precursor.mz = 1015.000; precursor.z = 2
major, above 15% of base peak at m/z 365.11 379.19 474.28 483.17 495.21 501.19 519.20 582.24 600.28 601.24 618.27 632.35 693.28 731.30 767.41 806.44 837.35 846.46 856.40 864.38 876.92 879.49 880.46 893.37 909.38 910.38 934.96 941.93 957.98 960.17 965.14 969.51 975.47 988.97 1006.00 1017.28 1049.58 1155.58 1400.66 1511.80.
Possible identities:
#1 DNSTTVQYAGLLHHLTMK 80%
Peak assignments:
| m/z | ion |
|---|---|
| 379.19 | y3 |
| 474.28 | y4-H2O |
| 501.19 | b5-H2O |
| 519.20 | b5 |
| 601.24 | b6-NH3 |
| 618.27 | b6 |
| 806.44 | y14^2 |
| 879.49 | y7 |
| 909.38 | b8 |
| 941.93 | b17^2 |
| 1006.00 | precursor-H2O^2 |
| 1049.58 | y9 |
| 1400.66 | b13 |

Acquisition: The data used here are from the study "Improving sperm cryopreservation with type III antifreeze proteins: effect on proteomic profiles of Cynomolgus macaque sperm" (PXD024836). Conditions of this sample: organism: Macaca fascicularis; material: sperm. Enzymatic digestion was performed using trypsin. These spectra were measured on timsTOF Pro.